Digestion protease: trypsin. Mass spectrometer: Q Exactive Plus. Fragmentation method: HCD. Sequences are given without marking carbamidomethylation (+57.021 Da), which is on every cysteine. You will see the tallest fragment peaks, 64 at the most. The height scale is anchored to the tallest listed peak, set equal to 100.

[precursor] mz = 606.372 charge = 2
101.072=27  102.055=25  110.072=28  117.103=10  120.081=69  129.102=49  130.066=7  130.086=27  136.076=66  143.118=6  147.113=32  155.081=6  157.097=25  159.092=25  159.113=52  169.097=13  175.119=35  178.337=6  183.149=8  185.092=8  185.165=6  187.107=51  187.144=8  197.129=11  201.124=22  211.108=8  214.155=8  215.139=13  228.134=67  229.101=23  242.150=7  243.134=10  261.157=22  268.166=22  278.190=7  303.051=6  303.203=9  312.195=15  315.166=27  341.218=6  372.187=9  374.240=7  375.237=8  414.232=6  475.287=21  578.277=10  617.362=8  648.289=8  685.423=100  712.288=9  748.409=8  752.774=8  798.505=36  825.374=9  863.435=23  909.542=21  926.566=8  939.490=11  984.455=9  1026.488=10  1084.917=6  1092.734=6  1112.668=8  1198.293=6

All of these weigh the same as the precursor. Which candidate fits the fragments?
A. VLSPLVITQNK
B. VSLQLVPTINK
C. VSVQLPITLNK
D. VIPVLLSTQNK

Answer: C
Ion matches (b and y): 3 for A, 6 for B, 10 for C and 3 for D.

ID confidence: very high, 99%
Identified fragments:
101.072 imm(Q)
129.102 y1-H2O
130.086 y1-NH3
147.113 y1
159.113 a2
169.097 b2-H2O
187.107 b2
261.157 y2
268.166 b3-H2O
315.166 int SVQ
341.218 int VQL
374.240 y3
414.232 b4
475.287 y4
685.423 y6
798.505 y7
909.542 y8-NH3
926.566 y8
1112.668 y10